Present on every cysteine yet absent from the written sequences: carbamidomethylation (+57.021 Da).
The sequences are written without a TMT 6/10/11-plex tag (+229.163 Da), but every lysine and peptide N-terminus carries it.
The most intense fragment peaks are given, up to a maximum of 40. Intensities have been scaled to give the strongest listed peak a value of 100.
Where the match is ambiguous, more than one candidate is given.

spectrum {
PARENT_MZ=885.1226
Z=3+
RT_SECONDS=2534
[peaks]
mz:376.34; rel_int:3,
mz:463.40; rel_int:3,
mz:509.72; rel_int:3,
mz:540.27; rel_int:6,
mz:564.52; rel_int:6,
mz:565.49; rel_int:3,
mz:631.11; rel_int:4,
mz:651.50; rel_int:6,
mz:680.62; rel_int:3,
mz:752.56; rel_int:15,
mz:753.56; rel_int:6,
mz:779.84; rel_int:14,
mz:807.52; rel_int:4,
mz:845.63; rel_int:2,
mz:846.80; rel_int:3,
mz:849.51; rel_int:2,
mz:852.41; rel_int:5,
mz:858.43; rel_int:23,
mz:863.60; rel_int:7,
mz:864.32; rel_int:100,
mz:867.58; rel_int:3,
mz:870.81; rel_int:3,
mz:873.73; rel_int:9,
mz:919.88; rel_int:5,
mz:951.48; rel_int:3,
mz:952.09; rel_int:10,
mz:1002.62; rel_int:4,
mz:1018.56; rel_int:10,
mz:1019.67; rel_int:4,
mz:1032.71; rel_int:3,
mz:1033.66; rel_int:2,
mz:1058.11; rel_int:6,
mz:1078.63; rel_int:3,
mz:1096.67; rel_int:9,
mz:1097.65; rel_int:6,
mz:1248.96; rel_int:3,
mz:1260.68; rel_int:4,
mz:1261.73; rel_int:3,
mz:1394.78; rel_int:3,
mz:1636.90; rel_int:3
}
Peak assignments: {"y1 +K": 376.34, "y2 +S": 463.40, "y3 +T": 564.52, "y4 +S": 651.50, "y5 +T": 752.56, "y7 +HE": 1018.56, "y9 +NQ": 1260.68, "y9++": 631.11, "y10++ +V": 680.62, "y12++ +PT": 779.84, "y14++ +ST": 873.73, "b2 +YM(+15.99)": 540.27, "b5 +PAV": 807.52, "b8 +TST": 1096.67, "b15++": 951.48, "y6-H2O": 863.60, "y14-H2O++": 864.32, "b8-H2O": 1078.63, "y3 iso1": 565.49, "y5 iso1": 753.56, "y7 iso1": 1019.67, "b8 iso1": 1097.65, "y9 iso1": 1261.73}
Top candidate: YM(+15.99)PAVTSTPTVNQHETSTSK
Estimated confidence: high, 99%
Modifications: oxidation on M2 | Matched intensity: 74% | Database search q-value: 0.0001 | Protein match: Pericentriolar material 1 protein (PCM1, Q15154) | Taxon: Homo sapiens | Order not shown by the fragments: Y1-M2, P3-V5, S7-T8, P9-T10, N12-Q13, H14-E15

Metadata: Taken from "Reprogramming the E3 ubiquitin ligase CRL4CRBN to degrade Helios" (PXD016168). The biological source of the sample is Homo sapiens. The sample: run type: fraction series; strain: Jurkat; material: cells; health: T-cell acute lymphoblastic leukemia cell line; time: 4 hours; tmt channels: vehicle (DMSO) x3, ALV1 1 µM, ALV2 1 µM; fraction: 17. Proteins were cut into peptides with trypsin. Fragment spectra were generated by CID and measured on Orbitrap Fusion Lumos. Fragment m/z values are accurate only to about 0.5.